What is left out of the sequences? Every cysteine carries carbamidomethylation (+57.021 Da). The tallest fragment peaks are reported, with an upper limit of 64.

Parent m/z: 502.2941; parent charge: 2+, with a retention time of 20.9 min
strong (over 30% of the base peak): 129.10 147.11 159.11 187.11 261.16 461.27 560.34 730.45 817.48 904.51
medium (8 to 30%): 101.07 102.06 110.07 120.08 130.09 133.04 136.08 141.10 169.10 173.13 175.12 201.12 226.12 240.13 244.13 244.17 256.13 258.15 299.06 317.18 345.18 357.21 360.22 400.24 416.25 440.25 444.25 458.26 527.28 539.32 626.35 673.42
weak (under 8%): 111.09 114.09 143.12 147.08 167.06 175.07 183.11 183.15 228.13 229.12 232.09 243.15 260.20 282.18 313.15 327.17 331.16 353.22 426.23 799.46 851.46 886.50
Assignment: VSSGIVTVNK - very strong
PTMs: none
Formula: C43H78N12O15
Calculated monoisotopic mass: 1002.5710 Da
Matched intensity: 78%
From protein: ATP synthase F(1) complex subunit delta, mitochondrial (LOC116294842, A0A6P8HT25)
Residues: 95-104
Termini: one end was not made by the enzyme
Residues the ladder does not order: none
Annotated peaks:
ion	m/z
y1-H2O	129.10
y1-NH3	130.09
int(SS-CO)	147.08
y1	147.11
a2	159.11
b2-H2O	169.10
int(VT-CO)	173.13
int(SS)	175.07
int(VT-H2O)	183.11
b2	187.11
int(VT)	201.12
int(SSG)	232.09
int(SGI-H2O)	240.13
y2-H2O	243.15
y2-NH3	244.13
b3-H2O	256.13
int(SGI)	258.15
y2	261.16
b4-H2O	313.15
b4	331.16
int(SSGI)	345.18
y7-NH3^2	357.21
y3	360.22
y8-H2O^2	400.24
a5	416.25
b5-H2O	426.23
b5	444.25
y4	461.27
y5	560.34
b7-H2O	626.35
y6	673.42
y7	730.45
y8-H2O	799.46
y8	817.48
y9-H2O	886.50
y9	904.51

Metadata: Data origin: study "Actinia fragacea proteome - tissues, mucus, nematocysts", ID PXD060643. Sample: Actinia fragacea. Sample details: extract: SDT buffer protein extract, trypsin digest. Cleaved with trypsin. Mass spectrometer Q Exactive HF, fragmentation HCD.